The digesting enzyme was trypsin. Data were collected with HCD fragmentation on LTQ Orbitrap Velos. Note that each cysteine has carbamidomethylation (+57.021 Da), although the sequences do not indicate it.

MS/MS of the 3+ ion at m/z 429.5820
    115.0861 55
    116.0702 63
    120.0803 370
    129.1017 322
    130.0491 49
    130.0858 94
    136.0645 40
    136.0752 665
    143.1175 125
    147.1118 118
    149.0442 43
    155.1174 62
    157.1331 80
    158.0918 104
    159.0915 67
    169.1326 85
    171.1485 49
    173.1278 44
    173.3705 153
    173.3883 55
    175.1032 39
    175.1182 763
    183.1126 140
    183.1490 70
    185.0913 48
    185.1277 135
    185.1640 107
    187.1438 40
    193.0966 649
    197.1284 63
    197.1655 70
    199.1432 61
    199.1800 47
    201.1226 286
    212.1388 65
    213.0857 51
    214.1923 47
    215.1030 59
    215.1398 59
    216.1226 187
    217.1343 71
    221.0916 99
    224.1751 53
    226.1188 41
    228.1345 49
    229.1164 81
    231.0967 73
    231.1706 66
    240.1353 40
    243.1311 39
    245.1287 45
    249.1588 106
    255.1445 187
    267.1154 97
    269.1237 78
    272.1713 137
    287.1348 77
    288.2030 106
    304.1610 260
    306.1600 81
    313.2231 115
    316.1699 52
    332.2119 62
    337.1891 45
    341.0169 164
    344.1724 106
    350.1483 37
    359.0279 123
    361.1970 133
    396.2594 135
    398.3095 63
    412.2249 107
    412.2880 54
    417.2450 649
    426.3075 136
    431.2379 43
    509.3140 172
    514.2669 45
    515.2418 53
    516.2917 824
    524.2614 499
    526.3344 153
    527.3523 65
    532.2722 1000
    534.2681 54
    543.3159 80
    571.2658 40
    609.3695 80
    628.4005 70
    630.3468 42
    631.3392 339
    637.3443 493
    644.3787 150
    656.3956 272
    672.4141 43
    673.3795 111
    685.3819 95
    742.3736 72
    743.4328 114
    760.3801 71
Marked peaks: none
Best hit: none found
Neutral mass: 1285.724 Da